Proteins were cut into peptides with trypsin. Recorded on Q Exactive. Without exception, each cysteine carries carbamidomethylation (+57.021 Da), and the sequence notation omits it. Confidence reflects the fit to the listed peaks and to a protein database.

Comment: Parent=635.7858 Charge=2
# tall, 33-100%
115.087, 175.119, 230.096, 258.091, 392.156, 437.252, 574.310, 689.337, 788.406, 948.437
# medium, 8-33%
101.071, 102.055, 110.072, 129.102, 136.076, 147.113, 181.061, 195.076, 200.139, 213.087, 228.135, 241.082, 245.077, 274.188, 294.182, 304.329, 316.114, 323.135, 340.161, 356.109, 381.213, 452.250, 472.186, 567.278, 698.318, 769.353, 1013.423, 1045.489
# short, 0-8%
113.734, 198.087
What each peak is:
y1+ 175.12
y2+ 274.19
y3+ 437.25
y4+ 574.31
y5+ 689.34
y6+ 788.41
y7+ 948.44
y8+ 1045.49
b3+ 323.14
a2+ 198.09
internal PC-CO 230.10
internal PC 258.09
internal PCVD 472.19
Imm-Q 101.07
Imm-H 110.07
Imm-Y 136.08
Candidate sequences:
* (pyro)-QNPCVDHYVR - confident
Mods: cyclisation to pyroglutamate on the N-terminus
Formula: C54H79N17O17S
Precursor mass error: +0.8 ppm
Backbone bonds with an ion: 8 of 9
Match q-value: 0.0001